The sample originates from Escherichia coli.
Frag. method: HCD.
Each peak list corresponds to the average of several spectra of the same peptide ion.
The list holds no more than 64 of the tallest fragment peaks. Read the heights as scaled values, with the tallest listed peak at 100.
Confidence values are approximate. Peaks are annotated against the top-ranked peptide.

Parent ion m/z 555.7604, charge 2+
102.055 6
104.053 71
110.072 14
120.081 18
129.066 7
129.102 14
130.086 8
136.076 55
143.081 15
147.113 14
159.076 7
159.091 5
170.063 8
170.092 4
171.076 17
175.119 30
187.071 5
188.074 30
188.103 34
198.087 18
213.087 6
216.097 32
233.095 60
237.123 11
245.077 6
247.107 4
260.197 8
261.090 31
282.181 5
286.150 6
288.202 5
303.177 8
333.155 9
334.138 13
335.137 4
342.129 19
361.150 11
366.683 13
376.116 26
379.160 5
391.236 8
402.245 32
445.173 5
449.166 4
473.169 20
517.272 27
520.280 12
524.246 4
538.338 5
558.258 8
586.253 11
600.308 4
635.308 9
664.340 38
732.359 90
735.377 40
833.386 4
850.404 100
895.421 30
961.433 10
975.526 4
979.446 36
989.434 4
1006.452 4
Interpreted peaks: 147.113 y1 | 260.197 y2 | 391.236 y3 | 520.280 y4 | 635.308 y5 | 732.359 y6 | 366.683 y6++ | 895.421 y7 | 216.097 b2 | 379.160 b3 | 129.102 y1-H2O | 130.086 y1-NH3 | 979.446 y8-NH3 | 198.087 b2-H2O | 361.150 b3-H2O | 188.103 a2 | 342.129 int(PDE) | 376.116 int(DEM) | 473.169 int(PDEM) | 586.253 int(PDEML) | 102.055 immonium E | 104.053 immonium M | 136.076 immonium Y
Peptide matches:
1. NTYPDEMLK (confident)
Modifications: none
Elemental formula: C48H75N11O17S
Theoretical neutral mass: 1109.5063 Da
Share of listed intensity explained: 47%
Bonds covered: 7 of 8
Source protein: UPF0167 protein CbrC (cbrC, P31469)
Residues: 97-105
Species: Escherichia coli